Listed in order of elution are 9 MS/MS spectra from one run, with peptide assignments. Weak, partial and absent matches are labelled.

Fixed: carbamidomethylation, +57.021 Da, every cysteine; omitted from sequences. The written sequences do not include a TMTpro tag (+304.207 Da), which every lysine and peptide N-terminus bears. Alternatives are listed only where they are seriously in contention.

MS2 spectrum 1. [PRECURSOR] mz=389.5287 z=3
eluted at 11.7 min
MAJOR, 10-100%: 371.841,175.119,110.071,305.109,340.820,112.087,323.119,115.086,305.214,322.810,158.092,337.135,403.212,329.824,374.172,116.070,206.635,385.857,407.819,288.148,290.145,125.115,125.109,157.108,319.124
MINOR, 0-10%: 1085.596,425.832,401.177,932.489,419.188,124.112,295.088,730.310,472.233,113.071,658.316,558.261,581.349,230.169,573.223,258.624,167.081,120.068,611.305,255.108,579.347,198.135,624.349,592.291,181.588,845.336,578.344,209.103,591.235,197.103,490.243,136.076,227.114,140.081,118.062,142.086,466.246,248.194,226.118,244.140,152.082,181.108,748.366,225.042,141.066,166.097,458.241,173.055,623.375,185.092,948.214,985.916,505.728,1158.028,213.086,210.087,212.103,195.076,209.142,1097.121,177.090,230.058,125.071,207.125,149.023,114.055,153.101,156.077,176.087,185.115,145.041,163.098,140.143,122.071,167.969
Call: DGDREDR (0.99)
Precursor mass error: -0.5 ppm; Bonds covered: 5 of 6
Assigned peaks: 175.119 y1, 112.087 imm R-NH3, 305.214 intact tag, 158.092 y1-NH3, 374.172 y6 2+, 288.148 y4 2+, 290.145 y2, 157.108 y1-H2O, 401.177 y3-H2O, 419.188 y3, 730.310 y6-NH3, 558.261 y4-NH3, 592.291 b3

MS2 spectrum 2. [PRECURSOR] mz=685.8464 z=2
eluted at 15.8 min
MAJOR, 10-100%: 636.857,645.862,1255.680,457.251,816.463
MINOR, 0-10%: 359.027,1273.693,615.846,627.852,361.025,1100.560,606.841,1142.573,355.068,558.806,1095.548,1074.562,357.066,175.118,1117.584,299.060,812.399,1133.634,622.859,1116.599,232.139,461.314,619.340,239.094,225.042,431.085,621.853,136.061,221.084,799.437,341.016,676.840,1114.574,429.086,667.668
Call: RGASAS[Phospho]PQGR (0.80); or RGAS[Phospho]ASPQGR (0.10)
Assigned peaks for the first candidate: 636.857 prec-H3PO4 2+, 457.251 y4, 816.463 b6-H3PO4, 175.118 y1, 812.399 y9-H3PO4, 232.139 y2, 461.314 b1, 676.840 prec-H2O 2+

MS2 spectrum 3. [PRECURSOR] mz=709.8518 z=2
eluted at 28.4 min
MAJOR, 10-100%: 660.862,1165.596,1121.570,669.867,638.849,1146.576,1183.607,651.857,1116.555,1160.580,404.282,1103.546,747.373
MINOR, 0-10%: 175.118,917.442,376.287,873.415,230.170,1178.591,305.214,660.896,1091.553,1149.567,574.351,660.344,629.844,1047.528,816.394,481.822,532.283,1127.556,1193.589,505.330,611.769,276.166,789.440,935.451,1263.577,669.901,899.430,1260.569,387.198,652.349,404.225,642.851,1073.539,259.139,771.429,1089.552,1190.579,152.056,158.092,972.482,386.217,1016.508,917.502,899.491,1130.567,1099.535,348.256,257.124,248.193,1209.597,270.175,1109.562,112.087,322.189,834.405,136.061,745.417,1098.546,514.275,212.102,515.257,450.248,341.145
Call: VTS[Phospho]SQQQTR (0.95); or VT[Phospho]SSQQQTR (0.05)
Precursor mass error: +0.2 ppm; Bonds covered: 8 of 8
Assigned peaks for the first candidate: 660.862 prec-H3PO4 2+, 404.282 b1, 747.373 y6, 175.118 y1, 917.442 y8-H3PO4, 376.287 a1, 305.214 intact tag, 574.351 b3-H3PO4, 660.344 y5, 816.394 y7-H3PO4, 532.283 y4, 505.330 b2, 276.166 y2, 789.440 b5-H3PO4, 387.198 y3-NH3, 404.225 y3, 259.139 y2-NH3, 158.092 y1-NH3, 386.217 y3-H2O, 917.502 b6-H3PO4, 112.087 imm R-NH3, 514.275 y4-H2O, 515.257 y4-NH3

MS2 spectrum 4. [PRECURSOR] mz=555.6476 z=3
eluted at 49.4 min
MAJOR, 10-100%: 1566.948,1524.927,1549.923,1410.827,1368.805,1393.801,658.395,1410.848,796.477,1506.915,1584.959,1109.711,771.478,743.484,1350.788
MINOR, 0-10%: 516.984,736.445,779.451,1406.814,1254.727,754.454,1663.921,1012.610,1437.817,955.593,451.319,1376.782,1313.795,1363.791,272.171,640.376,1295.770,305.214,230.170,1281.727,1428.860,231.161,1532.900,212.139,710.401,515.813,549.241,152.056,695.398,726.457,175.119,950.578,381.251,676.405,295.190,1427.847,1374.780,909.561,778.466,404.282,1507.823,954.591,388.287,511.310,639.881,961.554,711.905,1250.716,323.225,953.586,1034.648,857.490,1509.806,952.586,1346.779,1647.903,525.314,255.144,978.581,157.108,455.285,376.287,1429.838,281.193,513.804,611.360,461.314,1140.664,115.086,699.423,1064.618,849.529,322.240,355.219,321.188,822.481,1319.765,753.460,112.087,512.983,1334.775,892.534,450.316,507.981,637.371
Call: RQS[Phospho]LPASIRPR (0.90)
Precursor mass error: +0.1 ppm; Bonds covered: 7 of 10
Assigned peaks: 658.395 b3-H3PO4, 796.477 y7, 771.478 b4-H3PO4, 779.451 y7-NH3, 272.171 y2, 305.214 intact tag, 231.161 b1 2+, 175.119 y1, 295.190 b2 2+, 909.561 y8, 778.466 y7-H2O, 255.144 y2-NH3, 978.581 y9-H3PO4, 157.108 y1-H2O, 455.285 y8 2+, 513.804 b7-H3PO4 2+, 611.360 y5-NH3, 461.314 b1, 699.423 y6, 112.087 imm R-NH3, 892.534 y8-NH3

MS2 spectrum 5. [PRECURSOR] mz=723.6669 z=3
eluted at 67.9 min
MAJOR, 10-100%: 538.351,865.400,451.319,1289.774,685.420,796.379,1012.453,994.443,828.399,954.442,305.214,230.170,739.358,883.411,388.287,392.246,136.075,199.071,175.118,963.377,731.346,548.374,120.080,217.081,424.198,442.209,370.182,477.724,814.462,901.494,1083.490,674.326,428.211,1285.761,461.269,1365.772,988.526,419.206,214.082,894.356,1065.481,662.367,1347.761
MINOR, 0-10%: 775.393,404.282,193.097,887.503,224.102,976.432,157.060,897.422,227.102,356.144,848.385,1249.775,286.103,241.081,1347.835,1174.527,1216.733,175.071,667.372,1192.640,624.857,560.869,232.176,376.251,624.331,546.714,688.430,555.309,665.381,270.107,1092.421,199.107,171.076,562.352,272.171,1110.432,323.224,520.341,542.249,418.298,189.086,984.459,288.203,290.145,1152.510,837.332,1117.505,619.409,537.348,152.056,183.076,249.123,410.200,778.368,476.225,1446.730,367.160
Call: SYS[Phospho]DGSEASSEFSK (0.99)
Precursor mass error: -0.9 ppm; Bonds covered: 11 of 13
Assigned peaks: 538.351 y2, 451.319 y1, 685.420 y3, 796.379 b5-H3PO4, 1012.453 b7-H3PO4, 305.214 intact tag, 739.358 b4-H3PO4, 883.411 b6-H3PO4, 392.246 b1, 136.075 imm Y, 963.377 b6-H2O, 120.080 imm F, 814.462 y4, 901.494 y5, 1083.490 b8-H3PO4, 988.526 y6, 894.356 b5, 624.331 b3-H3PO4, 555.309 b2, 1092.421 b7-H2O, 1110.432 b7, 520.341 y2-H2O, 837.332 b4

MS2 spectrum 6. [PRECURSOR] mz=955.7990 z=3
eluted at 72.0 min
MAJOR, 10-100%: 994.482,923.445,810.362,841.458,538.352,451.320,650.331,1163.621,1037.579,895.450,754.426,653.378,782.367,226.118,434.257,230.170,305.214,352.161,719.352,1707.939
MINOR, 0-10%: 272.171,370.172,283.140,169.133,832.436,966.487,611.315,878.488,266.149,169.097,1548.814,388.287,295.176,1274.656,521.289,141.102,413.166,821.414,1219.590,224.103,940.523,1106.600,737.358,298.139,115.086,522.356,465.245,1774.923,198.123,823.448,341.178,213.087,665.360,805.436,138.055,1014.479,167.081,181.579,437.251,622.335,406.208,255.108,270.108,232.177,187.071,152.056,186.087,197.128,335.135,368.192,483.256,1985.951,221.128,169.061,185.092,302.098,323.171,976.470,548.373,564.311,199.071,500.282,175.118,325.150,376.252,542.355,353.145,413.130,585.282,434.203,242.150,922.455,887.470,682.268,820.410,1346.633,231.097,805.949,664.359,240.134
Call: ESECLAPQGSLQGS[Phospho]PVSTDSK (0.99)
Precursor mass error: -0.3 ppm; Bonds covered: 14 of 20
Assigned peaks: 994.482 b6, 923.445 b5, 810.362 b4, 841.458 y5, 538.352 y2, 451.320 y1, 650.331 b3, 1163.621 y9-H3PO4, 1037.579 y7, 895.450 a5, 754.426 y4, 653.378 y3, 782.367 a4, 226.118 int(PQ), 434.257 b1, 305.214 intact tag, 370.172 int(PQGS), 283.140 int(PQG), 169.133 int(PV-CO), 966.487 a6, 611.315 int(PQGSLQ), 169.097 int(AP), 1548.814 y13-H3PO4, 521.289 b2, 141.102 int(AP-CO), 1219.590 b8, 940.523 y6, 1106.600 y8-H3PO4, 198.123 int(PQ-CO), 823.448 y5-H2O, 622.335 a3, 186.087 int(QG), 197.128 int(PV), 483.256 int(PQGSL), 976.470 b6-H2O, 242.150 int(LQ), 887.470 y15-H3PO4 2+

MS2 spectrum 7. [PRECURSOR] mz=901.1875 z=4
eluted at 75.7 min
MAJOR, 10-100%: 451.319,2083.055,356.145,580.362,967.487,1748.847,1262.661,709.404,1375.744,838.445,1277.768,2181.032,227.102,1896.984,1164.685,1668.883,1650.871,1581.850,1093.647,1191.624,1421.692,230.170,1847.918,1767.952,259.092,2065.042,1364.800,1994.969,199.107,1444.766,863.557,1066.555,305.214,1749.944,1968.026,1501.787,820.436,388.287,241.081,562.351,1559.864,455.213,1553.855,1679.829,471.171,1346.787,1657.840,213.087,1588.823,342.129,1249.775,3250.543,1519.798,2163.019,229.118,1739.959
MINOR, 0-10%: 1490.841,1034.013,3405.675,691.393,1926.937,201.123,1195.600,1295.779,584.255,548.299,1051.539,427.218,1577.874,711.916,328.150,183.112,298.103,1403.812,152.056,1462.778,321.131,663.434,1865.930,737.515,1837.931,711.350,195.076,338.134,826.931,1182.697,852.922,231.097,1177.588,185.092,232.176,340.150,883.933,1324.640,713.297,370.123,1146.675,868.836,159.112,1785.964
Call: KGS[Phospho]TEALSGCSVEADPEEVEEEEK (0.80); or KGST[Phospho]EALSGCSVEADPEEVEEEEK (0.15)
Assigned peaks for the first candidate: 451.319 y1, 2083.055 b15-H3PO4, 356.145 int(PEE), 580.362 y2, 967.487 y5, 1748.847 b11-H2O, 1262.661 b6, 709.404 y3, 1375.744 b7, 838.445 y4, 1277.768 b7-H3PO4, 2181.032 b15, 227.102 int(PE), 1896.984 b13-H3PO4, 1164.685 b6-H3PO4, 1668.883 b11-H3PO4, 1581.850 b10-H3PO4, 1093.647 b5-H3PO4, 1191.624 b5, 1421.692 y9, 1847.918 b12-H2O, 1767.952 b12-H3PO4, 259.092 int(EE), 1364.800 b8-H3PO4, 1994.969 b13, 199.107 int(PE-CO), 1444.766 b8-H2O, 863.557 b3-H3PO4, 1066.555 y6, 305.214 intact tag, 1968.026 b14-H3PO4, 1501.787 b9-H2O, 820.436 y4-H2O, 241.081 int(EE-H2O), 562.351 y2-H2O, 455.213 int(PEEV), 1679.829 b10, 471.171 int(DPEE), 213.087 int(DP), 342.129 int(DPE), 1519.798 b9, 2163.019 b15-H2O, 229.118 int(VE), 691.393 y3-H2O, 201.123 int(LS), 1195.600 y7, 584.255 int(PEEVE), 183.112 int(LS-H2O), 1462.778 b8, 1865.930 b12, 737.515 b1, 1837.931 a12, 711.350 y9 2+, 338.134 int(PEE-H2O), 231.097 int(TE), 1177.588 y7-H2O, 185.092 int(DP-CO), 883.933 b11 2+, 1324.640 y8, 713.297 int(PEEVEE)

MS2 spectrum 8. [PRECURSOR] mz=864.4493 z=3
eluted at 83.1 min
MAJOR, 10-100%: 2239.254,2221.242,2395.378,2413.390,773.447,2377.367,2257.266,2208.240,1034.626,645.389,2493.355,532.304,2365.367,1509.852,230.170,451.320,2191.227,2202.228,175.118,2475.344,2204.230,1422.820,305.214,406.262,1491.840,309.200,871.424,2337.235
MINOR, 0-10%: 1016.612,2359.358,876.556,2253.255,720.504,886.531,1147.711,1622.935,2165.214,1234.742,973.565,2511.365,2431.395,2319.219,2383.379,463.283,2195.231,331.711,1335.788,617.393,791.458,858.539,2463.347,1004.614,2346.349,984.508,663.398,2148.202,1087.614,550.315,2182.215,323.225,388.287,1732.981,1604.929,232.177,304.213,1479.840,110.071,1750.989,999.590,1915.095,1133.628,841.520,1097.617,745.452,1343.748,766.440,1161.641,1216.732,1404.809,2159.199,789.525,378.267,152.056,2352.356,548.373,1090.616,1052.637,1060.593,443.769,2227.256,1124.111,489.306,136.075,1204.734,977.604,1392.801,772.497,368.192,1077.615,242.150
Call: TGS[Phospho]LQLSSTSIGTSS[Phospho]LKR (0.80); or TGS[Phospho]LQLSSTSIGTS[Phospho]SLKR (0.20)
Assigned peaks for the first candidate: 773.447 b5-H3PO4, 1034.626 y7-H3PO4, 645.389 b4-H3PO4, 532.304 b3-H3PO4, 1509.852 y12-H3PO4, 175.118 y1, 1422.820 y11-H3PO4, 305.214 intact tag, 406.262 b1, 871.424 b5, 876.556 y5-H3PO4, 720.504 y3, 886.531 b6-H3PO4, 1147.711 y8-H3PO4, 1622.935 y13-H3PO4, 1234.742 y9-H3PO4, 973.565 b7-H3PO4, 463.283 b2, 1335.788 y10-H3PO4, 984.508 b6, 304.213 y2 2+, 1750.989 y14-H3PO4, 1161.641 b9-H3PO4, 789.525 y4-H3PO4, 378.267 a1, 1060.593 b8-H3PO4, 489.306 y6-H3PO4 2+, 977.604 y6-H3PO4

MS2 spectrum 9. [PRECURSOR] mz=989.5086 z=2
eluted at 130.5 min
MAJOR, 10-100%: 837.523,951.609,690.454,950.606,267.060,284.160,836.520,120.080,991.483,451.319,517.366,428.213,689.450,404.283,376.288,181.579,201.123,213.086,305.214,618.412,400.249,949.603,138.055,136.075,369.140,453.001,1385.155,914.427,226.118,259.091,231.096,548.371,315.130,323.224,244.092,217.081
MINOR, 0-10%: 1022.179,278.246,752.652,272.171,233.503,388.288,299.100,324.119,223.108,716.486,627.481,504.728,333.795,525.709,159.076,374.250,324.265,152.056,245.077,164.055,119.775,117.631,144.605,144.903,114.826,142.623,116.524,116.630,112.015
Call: VLTAFLPDSSVSGTS[Phospho]L (0.50); or VLTAFLPDSS[Phospho]VSGTSL (0.15); or VLTAFLPDS[Phospho]SVSGTSL (0.10); or VLTAFLPDSSVS[Phospho]GTSL (0.10); or anything else (0.15)
Assigned peaks for the first candidate: 836.520 b5, 120.080 imm F, 517.366 b2, 689.450 b4, 404.283 b1, 376.288 a1, 201.123 y2-H3PO4, 305.214 intact tag, 618.412 b3, 949.603 b6, 299.100 y2

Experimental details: Source organism: Mus musculus. The digesting enzyme was trypsin. Spectrometer: Orbitrap Fusion Lumos.